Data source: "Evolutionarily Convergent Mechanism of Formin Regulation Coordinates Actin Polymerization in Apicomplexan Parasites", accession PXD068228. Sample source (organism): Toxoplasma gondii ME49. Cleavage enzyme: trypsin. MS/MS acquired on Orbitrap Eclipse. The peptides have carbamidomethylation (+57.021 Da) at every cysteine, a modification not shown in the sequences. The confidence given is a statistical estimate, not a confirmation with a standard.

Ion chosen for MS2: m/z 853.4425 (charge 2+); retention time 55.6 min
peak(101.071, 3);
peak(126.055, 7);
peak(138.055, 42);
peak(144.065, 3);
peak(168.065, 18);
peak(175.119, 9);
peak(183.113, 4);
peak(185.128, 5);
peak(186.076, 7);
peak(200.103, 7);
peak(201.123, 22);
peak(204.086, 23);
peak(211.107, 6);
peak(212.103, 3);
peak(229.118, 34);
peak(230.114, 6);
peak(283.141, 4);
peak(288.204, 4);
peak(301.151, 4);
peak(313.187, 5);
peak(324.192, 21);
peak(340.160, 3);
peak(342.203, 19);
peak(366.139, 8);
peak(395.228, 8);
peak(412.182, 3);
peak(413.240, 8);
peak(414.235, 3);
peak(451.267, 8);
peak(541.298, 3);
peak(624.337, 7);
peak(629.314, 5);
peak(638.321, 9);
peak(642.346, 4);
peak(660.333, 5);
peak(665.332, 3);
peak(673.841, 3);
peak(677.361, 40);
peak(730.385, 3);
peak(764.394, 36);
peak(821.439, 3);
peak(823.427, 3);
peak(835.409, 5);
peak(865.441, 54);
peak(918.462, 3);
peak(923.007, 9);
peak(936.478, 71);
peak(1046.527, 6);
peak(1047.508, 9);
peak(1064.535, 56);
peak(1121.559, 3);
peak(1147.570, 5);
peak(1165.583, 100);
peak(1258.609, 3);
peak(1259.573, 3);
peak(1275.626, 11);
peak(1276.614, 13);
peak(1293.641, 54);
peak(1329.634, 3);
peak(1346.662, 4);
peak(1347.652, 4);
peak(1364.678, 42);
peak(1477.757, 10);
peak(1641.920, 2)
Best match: EVLAQTQATSPEYLR (confidence 99%)
Modified residues: none
Monoisotopic mass: 1704.8683 Da
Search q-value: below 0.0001
Measured neutral mass: 1704.870 Da
Order not shown by the fragments: E1-V2, P11-E12
Fragment annotation: 101.071 (immonium Q); 175.119 (y(1)); 185.128 (int LA); 200.103 (int AQ); 201.123 (a(2)); 211.107 (b(2)-H2O); 212.103 (int QT-H2O); 229.118 (b(2)); 230.114 (int QT); 283.141 (int AQT-H2O); 288.204 (y(2)); 301.151 (int AQT); 313.187 (int LAQ); 324.192 (b(3)-H2O); 342.203 (b(3)); 395.228 (b(4)-H2O); 413.240 (b(4)); 414.235 (int LAQT); 451.267 (y(3)); 541.298 (b(5)); 624.337 (b(6)-H2O); 638.321 (y(11)-H2O^2+); 642.346 (b(6)); 660.333 (y(5)-NH3); 673.841 (y(12)-H2O^2+); 677.361 (y(5)); 730.385 (y(13)-H2O^2+); 764.394 (y(6)); 823.427 (b(8)-H2O); 865.441 (y(7)); 918.462 (y(8)-H2O); 936.478 (y(8)); 1046.527 (y(9)-H2O); 1047.508 (y(9)-NH3); 1064.535 (y(9)); 1147.570 (y(10)-H2O); 1165.583 (y(10)); 1275.626 (y(11)-H2O); 1276.614 (y(11)-NH3); 1293.641 (y(11)); 1346.662 (y(12)-H2O); 1347.652 (y(12)-NH3); 1364.678 (y(12)); 1477.757 (y(13))